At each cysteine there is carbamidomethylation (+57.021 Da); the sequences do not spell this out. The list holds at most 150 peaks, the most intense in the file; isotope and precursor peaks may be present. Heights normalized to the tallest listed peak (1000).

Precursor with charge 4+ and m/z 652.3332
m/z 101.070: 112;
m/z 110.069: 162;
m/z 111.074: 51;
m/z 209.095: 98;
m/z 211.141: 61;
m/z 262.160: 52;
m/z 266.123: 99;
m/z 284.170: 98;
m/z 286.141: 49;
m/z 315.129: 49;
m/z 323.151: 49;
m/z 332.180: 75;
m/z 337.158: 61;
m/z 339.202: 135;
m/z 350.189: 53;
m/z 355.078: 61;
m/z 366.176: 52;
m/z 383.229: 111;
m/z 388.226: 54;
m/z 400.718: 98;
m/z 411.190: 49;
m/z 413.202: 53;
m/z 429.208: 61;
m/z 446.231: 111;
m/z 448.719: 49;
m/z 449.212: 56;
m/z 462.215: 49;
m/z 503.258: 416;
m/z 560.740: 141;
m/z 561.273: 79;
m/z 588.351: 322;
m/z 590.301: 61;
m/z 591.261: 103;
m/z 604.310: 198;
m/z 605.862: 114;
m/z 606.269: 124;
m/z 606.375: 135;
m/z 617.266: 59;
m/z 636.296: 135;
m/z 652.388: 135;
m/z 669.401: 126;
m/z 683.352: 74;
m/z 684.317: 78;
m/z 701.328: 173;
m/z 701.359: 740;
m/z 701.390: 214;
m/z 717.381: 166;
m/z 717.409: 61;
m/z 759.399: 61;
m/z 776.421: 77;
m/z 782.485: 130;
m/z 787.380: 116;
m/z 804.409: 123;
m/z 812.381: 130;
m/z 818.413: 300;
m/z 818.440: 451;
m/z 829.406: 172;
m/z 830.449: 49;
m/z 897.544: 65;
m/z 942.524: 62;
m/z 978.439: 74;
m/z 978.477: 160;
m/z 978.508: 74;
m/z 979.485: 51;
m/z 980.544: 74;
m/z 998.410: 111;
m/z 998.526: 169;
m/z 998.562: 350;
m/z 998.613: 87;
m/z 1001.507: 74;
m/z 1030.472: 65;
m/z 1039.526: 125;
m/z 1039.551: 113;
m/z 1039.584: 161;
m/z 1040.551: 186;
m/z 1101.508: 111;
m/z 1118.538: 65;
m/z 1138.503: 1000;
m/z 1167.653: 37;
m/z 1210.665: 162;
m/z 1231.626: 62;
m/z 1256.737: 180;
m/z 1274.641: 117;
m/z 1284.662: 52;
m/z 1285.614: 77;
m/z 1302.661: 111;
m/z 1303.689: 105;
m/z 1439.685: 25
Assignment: QGHREPVQGEIAHQPLQPTGPSSR
Reliability: confident, 99%
Molecular formula: C110H176N38O36
Theoretical neutral mass: 2605.3109 Da
Error: -2.8 ppm
Matched intensity: 31%
Cleavages seen: 12 of 23
Protein match: Histidine-rich calcium-binding protein (Hrc, Q9WVE4)
Protein positions: 495-518
Measured neutral mass: 2605.304 Da
Residues the ladder does not order: Q1-H3, R4-V7, Q8-E10, P15-L16, P21-R24
Assigned peaks:
- 101.07: a1
- 110.07: immonium H
- 315.13: QGE internal
- 323.15: b3
- 339.20: QPL internal
- 429.21: y4-17
- 446.23: y4
- 462.22: b4-17
- 503.26: y5
- 591.26: b5-17
- 604.31: y6
- 683.35: y7-18
- 701.36: y7
- 776.42: a7
- 787.38: b7-17
- 804.41: b7
- 812.38: y8-17
- 829.41: y8
- 1039.55: y10
- 1101.51: b10-17
- 1118.54: b10
- 1231.63: b11
- 1284.66: b12-18
- 1285.61: b12-17
- 1302.66: b12
- 1439.69: b13

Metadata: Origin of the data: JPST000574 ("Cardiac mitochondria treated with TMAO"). This one is from Mus musculus. Sample conditions: run type: fraction series; material: cardiac mitochondria; extract: SDS-PAGE in-gel tryptic digest. The peptides result from digestion with trypsin. These spectra were measured on TripleTOF 5600.